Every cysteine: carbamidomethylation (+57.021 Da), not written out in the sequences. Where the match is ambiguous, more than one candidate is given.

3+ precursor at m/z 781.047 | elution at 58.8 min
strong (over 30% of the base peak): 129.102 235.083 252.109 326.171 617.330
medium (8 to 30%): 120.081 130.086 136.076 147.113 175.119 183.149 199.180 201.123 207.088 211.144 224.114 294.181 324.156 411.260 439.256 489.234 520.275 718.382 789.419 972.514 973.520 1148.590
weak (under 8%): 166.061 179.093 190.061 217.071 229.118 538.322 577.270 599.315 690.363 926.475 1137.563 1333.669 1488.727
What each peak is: y1 (147.11) | y2 (294.18) | y4 (520.28) | y5 (617.33) | y6 (718.38) | y8 (926.48) | b2 (252.11) | b5 (577.27) | b6 (690.36) | b7 (789.42) | y1-H2O (129.10) | y1-NH3 (130.09) | y5-H2O (599.32) | y11-CH4SO (1137.56) | b2-NH3 (235.08) | b14-CH4SO (1488.73) | a2 (224.11) | internal PI-CO (183.15) | internal ID-CO (201.12) | internal PI (211.14) | internal ID (229.12) | internal PPE (324.16) | internal PID (326.17) | internal PIDI (439.26) | internal PIDIV (538.32) | immonium F (120.08) | immonium Y (136.08)
Best match: NHPIDIVSTYM[Oxidation]GAHATPPEFK (prob. 0.99)
Molecular formula: C105H157N27O32S
Calculated monoisotopic mass: 2340.1209 Da
Intensity explained: 84%
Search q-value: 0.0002
From protein: Imidazolonepropionase (hutI, Q73RN8)
Residues: 162-182
Precursor neutral mass: 2340.119 Da

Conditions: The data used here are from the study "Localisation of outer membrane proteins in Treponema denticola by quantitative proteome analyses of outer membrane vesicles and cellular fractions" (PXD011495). Taxonomy: Treponema denticola ATCC 35405. The sample: strain: ATCC 35405. Proteins were subjected to digestion with trypsin. Instrument of acquisition: Q Exactive.